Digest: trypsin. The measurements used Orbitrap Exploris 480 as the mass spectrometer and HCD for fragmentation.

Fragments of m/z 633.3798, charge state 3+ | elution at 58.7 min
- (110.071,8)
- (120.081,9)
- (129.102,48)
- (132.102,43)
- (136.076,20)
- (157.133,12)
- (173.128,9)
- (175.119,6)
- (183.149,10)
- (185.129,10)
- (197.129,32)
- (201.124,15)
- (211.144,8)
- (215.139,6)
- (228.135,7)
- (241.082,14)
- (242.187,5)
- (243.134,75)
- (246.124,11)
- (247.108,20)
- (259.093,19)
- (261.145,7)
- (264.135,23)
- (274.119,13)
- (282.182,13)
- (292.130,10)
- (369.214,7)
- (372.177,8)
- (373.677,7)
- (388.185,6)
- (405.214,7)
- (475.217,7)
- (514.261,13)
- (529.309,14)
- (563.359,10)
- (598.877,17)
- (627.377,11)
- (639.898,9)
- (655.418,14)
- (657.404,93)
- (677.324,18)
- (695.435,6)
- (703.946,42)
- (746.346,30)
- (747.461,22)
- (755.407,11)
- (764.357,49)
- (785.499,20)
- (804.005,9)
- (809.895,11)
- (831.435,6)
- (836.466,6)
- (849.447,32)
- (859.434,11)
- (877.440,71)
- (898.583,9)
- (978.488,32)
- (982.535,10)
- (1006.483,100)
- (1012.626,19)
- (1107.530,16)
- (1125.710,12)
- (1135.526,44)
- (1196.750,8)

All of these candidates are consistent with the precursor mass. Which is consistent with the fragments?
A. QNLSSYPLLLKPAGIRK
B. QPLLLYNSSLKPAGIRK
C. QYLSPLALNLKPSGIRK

C = QYLSPLALNLKPSGIRK. Ion types: b and y; matched: 0 for A, 0 for B and 14 for C.

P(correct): 0.99
Fragment annotation:
129.10,y1-H2O
136.08,immonium Y
264.14,a2
274.12,b2-H2O
282.18,internal PLA
292.13,b2
369.21,internal SPLA
388.19,b3-NH3
405.21,b3
475.22,b4-NH3
563.36,y10^2
598.88,y11^2
627.38,precursor-H2O^3
655.42,y12^2
657.40,y6
695.44,y13-NH3^2
703.95,y13^2
747.46,y14^2
755.41,b7-H2O
785.50,y7
804.01,y15^2
898.58,y8
982.54,b9-H2O
1012.63,y9
1125.71,y10
1196.75,y11